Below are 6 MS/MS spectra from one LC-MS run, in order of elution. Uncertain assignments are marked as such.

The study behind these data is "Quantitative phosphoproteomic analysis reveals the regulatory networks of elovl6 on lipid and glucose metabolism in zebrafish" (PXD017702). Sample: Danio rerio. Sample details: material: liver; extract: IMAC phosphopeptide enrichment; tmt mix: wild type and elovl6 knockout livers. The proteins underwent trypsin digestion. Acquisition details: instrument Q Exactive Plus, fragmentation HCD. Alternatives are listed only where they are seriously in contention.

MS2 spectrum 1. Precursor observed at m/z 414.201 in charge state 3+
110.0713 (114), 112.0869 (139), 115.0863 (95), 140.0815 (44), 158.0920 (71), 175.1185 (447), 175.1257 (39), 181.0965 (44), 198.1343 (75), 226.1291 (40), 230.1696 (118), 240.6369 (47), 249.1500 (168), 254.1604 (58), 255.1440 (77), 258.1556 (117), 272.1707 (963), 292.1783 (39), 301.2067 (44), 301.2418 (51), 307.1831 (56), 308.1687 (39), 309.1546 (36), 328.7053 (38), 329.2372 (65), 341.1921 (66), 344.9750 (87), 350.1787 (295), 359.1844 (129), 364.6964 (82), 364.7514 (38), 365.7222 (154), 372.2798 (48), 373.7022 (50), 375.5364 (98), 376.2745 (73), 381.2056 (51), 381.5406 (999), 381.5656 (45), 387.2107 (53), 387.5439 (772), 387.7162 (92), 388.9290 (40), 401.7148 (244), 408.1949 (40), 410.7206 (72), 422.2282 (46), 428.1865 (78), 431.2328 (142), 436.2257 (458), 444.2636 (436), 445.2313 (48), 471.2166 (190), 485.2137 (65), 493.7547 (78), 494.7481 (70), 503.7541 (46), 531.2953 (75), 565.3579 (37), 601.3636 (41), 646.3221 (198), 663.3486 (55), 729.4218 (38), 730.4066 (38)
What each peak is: [(175.1185, "y1"), (272.1707, "y2"), (329.2372, "b1"), (444.2636, "b2"), (531.2953, "b3"), (646.3221, "b4"), (401.7148, "b5++"), (485.2137, "b6++"), (158.0920, "y1-NH3"), (254.1604, "y2-H2O"), (255.1440, "y2-NH3"), (341.1921, "y3-H3PO4"), (249.1500, "y4-H3PO4++"), (350.1787, "y6-H3PO4++"), (436.2257, "b6-H3PO4++"), (301.2418, "a1"), (381.5406, "prec-H3PO4+++"), (408.1949, "prec-H2O+++"), (112.0869, "R-NH3 immonium"), (230.1696, "intact tag")]
Likeliest peptide: [TMT6plex]-VDSDRS[Phospho]PR (very strong)
Monoisotopic mass: 1239.5812 Da | Observed mass: 1239.581 Da

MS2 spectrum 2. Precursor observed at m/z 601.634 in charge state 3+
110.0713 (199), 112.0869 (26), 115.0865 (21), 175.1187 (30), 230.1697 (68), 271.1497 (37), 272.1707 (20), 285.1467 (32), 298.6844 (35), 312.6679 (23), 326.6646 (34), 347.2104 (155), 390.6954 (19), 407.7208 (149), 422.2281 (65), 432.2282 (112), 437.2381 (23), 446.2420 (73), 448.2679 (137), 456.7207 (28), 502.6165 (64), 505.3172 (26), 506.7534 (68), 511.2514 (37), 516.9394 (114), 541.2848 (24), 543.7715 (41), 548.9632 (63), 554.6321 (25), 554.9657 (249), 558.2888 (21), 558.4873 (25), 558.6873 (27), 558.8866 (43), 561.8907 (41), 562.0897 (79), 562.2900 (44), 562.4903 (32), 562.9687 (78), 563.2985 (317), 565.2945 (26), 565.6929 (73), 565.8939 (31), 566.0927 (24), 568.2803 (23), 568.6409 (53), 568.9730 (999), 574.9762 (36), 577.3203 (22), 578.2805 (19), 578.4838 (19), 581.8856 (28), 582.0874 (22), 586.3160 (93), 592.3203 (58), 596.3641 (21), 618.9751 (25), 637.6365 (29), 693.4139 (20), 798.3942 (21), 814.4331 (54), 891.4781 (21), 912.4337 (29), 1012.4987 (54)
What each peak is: [(175.1187, "y1"), (272.1707, "y2"), (596.3641, "y5"), (298.6844, "y5++"), (693.4139, "y6"), (347.2104, "y6++"), (814.4331, "b5"), (407.7208, "b5++"), (891.4781, "y8-H3PO4"), (446.2420, "y8-H3PO4++"), (1012.4987, "b7-H3PO4"), (506.7534, "b7-H3PO4++"), (568.9730, "prec-H3PO4+++"), (112.0869, "R-NH3 immonium"), (230.1697, "intact tag")]
Likeliest peptide: [TMT6plex]-RGQQDES[Phospho]PPARPR (strong)
Monoisotopic mass: 1801.8787 Da | Observed mass: 1801.880 Da

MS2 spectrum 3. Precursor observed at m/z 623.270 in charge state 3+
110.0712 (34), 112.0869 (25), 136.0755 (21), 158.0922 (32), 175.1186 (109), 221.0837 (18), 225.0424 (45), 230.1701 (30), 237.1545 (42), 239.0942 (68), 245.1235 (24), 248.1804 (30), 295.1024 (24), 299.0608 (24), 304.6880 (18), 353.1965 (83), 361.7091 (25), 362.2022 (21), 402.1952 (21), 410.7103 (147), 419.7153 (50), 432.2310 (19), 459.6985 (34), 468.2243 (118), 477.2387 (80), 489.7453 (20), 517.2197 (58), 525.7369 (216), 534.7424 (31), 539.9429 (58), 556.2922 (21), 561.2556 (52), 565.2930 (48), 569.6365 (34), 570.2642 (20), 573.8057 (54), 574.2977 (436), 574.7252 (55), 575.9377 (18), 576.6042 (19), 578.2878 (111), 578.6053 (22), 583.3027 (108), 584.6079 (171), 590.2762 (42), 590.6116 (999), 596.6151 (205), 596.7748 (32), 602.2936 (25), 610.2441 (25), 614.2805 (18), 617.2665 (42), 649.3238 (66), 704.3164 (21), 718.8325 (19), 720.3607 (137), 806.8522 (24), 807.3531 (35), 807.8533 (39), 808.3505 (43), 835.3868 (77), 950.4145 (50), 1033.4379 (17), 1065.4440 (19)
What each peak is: [(175.1186, "y1"), (477.2387, "y5"), (578.2878, "y6"), (649.3238, "y7"), (720.3607, "y8"), (835.3868, "y9"), (950.4145, "y10"), (1065.4440, "y11"), (237.1545, "b2++"), (459.6985, "b5++"), (574.7252, "b7++"), (610.2441, "b8++"), (158.0922, "y1-NH3"), (245.1235, "y2-NH3"), (561.2556, "y6-NH3"), (353.1965, "b4-H3PO4++"), (410.7103, "b5-H3PO4++"), (468.2243, "b6-H3PO4++"), (525.7369, "b7-H3PO4++"), (596.7748, "b9-H3PO4++"), (704.3164, "b12-H3PO4++"), (590.6116, "prec-H3PO4+++"), (617.2665, "prec-H2O+++"), (112.0869, "R-NH3 immonium"), (136.0755, "Y immonium"), (230.1701, "intact tag")]
Likeliest peptide: [TMT6plex]-SRYS[Phospho]DDDAATGGTSR (moderate); [TMT6plex]-S[Phospho]RYSDDDAATGGTSR (very weak)
Observed mass: 1866.788 Da

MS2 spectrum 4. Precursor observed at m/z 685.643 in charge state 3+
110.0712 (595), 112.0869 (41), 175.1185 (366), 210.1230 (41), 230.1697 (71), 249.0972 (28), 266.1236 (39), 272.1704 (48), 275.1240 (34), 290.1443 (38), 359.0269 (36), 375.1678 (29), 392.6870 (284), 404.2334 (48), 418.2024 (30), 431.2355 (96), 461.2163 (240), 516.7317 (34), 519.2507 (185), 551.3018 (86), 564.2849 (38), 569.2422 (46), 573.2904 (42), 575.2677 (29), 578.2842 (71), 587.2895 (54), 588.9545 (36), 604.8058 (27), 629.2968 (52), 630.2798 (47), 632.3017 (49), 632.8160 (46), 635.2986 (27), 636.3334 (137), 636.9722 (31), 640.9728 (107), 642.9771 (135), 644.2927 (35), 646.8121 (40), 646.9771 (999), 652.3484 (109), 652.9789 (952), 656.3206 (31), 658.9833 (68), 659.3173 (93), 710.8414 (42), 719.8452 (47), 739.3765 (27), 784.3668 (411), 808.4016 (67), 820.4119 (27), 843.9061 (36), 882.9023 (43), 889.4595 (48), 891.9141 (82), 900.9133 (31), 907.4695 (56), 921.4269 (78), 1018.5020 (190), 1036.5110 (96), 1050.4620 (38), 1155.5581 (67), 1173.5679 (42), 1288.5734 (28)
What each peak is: [(175.1185, "y1"), (290.1443, "y2"), (418.2024, "y3"), (519.2507, "y4"), (784.3668, "y6"), (392.6870, "y6++"), (921.4269, "y7"), (461.2163, "y7++"), (1050.4620, "y8"), (575.2677, "y9++"), (404.2334, "b2"), (551.3018, "b3"), (652.3484, "b4"), (739.3765, "b5"), (629.2968, "y5-H2O"), (630.2798, "y5-NH3"), (516.7317, "y8-H2O++"), (808.4016, "b6-H3PO4"), (907.4695, "b7-H3PO4"), (1036.5110, "b8-H3PO4"), (1173.5679, "b9-H3PO4"), (587.2895, "b9-H3PO4++"), (719.8452, "b11-H3PO4++"), (891.9141, "b14-H3PO4++"), (652.9789, "prec-H3PO4+++"), (266.1236, "int. HQ"), (275.1240, "int. HH"), (110.0712, "H immonium"), (112.0869, "R-NH3 immonium"), (230.1697, "intact tag")]
Likeliest peptide: [TMT6plex]-SSFTSS[Phospho]VEHHQTQDR (strong); [TMT6plex]-SSFTS[Phospho]SVEHHQTQDR (very weak)
Monoisotopic mass: 2053.9058 Da | Observed mass: 2053.907 Da

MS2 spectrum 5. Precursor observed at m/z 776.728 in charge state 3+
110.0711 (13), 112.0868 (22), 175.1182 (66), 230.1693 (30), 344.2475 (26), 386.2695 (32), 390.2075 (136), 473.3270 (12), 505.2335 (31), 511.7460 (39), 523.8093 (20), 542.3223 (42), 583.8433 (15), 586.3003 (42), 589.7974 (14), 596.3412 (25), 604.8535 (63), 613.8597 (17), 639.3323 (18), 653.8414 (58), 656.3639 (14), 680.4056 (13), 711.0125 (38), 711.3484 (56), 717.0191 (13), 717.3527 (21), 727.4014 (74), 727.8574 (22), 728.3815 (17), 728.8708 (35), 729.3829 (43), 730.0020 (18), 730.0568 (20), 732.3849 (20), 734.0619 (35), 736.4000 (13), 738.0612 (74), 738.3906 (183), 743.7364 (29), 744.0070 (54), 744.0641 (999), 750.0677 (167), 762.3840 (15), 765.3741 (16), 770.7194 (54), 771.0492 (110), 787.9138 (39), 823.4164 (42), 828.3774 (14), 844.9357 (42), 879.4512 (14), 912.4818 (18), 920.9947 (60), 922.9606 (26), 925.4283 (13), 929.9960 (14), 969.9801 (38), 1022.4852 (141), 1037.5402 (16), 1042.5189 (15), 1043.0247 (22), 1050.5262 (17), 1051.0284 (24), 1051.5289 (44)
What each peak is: [(175.1182, "y1"), (390.2075, "y3"), (505.2335, "y4"), (828.3774, "y7"), (925.4283, "y8"), (1022.4852, "y9"), (511.7460, "y9++"), (589.7974, "y10++"), (639.3323, "y11++"), (787.9138, "y14++"), (844.9357, "y15++"), (386.2695, "b1"), (653.8414, "b9++"), (969.9801, "b15++"), (879.4512, "y16-H3PO4++"), (922.9606, "y17-H3PO4++"), (542.3223, "b3-H3PO4"), (656.3639, "b4-H3PO4"), (604.8535, "b9-H3PO4++"), (920.9947, "b15-H3PO4++"), (744.0641, "prec-H3PO4+++"), (770.7194, "prec-H2O+++"), (771.0492, "prec-NH3+++"), (112.0868, "R-NH3 immonium"), (230.1693, "intact tag")]
Likeliest peptide: [TMT6plex]-RSS[Phospho]NPVTVRPPPPEDQSR (moderate); [TMT6plex]-RS[Phospho]SNPVTVRPPPPEDQSR (very weak)
Observed mass: 2327.162 Da

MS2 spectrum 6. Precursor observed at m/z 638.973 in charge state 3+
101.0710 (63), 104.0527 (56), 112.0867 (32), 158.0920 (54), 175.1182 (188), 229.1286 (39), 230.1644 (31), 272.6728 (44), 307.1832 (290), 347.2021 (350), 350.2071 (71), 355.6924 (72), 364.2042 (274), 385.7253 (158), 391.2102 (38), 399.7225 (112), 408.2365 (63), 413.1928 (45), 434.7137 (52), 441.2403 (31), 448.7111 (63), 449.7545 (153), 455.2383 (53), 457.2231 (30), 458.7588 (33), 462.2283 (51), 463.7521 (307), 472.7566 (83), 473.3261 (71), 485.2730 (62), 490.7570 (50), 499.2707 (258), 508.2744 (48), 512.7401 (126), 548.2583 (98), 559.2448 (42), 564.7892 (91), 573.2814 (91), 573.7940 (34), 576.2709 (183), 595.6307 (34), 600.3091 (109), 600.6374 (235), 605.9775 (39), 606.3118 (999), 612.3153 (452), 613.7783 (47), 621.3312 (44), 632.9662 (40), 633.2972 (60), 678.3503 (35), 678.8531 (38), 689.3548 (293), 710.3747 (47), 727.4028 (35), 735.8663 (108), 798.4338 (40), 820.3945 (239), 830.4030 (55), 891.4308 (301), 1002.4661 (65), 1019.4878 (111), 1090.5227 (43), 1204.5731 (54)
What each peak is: [(175.1182, "y1"), (347.2021, "y3"), (462.2283, "y4"), (576.2709, "y5"), (689.3548, "y6"), (820.3945, "y7"), (891.4308, "y8"), (1019.4878, "y9"), (1090.5227, "y10"), (1204.5731, "y11"), (272.6728, "b3++"), (413.1928, "b5++"), (448.7111, "b6++"), (512.7401, "b7++"), (548.2583, "b8++"), (613.7783, "b9++"), (158.0920, "y1-NH3"), (229.1286, "y2-NH3"), (559.2448, "y5-NH3"), (1002.4661, "y9-NH3"), (307.1832, "b4-H3PO4++"), (727.4028, "b5-H3PO4"), (364.2042, "b5-H3PO4++"), (798.4338, "b6-H3PO4"), (399.7225, "b6-H3PO4++"), (463.7521, "b7-H3PO4++"), (499.2707, "b8-H3PO4++"), (564.7892, "b9-H3PO4++"), (621.3312, "b10-H3PO4++"), (678.3503, "b11-H3PO4++"), (735.8663, "b12-H3PO4++"), (606.3118, "prec-H3PO4+++"), (632.9662, "prec-H2O+++"), (633.2972, "prec-NH3+++"), (101.0710, "Q immonium"), (104.0527, "M immonium"), (112.0867, "R-NH3 immonium"), (678.8531, "b11-H3PO4++ iso1")]
Likeliest peptide: [TMT6plex]-RTGS[Phospho]NAQAMLNDTAR (strong)
Monoisotopic mass: 1913.8982 Da | Observed mass: 1913.897 Da